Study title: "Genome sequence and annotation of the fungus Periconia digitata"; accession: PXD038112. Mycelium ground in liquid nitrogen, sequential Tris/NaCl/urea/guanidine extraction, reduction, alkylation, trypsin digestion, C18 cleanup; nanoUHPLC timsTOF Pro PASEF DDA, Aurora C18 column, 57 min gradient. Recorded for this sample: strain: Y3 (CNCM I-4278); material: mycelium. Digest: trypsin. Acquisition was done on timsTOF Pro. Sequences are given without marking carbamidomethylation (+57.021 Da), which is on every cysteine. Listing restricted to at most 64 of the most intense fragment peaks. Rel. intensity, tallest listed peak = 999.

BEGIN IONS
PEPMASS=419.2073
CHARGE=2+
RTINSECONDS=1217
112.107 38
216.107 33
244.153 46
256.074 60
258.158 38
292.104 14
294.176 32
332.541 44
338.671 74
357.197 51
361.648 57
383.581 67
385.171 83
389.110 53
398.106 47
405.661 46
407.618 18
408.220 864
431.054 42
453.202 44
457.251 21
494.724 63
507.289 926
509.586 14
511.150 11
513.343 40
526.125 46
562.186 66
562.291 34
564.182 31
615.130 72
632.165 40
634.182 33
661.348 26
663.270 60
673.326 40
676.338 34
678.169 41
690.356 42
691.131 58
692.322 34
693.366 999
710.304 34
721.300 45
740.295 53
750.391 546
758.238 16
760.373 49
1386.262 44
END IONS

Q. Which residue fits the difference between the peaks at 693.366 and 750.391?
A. The observed gap, 57.025, agrees with the residue mass of glycine (G), 57.021.

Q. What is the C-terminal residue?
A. K, lysine.

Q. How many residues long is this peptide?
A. 8 residues.

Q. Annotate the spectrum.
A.
294.176 y2 +FK
408.220 y4 +GG
507.289 y5 +V
693.366 y6 +W
750.391 y7 +G
676.338 y6-NH3
338.671 y6-NH3^2

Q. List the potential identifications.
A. SGWVGGFK - 90%

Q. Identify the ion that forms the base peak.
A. The ion y6 gives the peak at m/z 693.366; it corresponds to the last 6 residues (WVGGFK), charge 1+.

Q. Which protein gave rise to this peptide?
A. Zn-dependent exopeptidase (PDIGIT_LOCUS15727, A0A9W4UVA9), residues 316 to 323.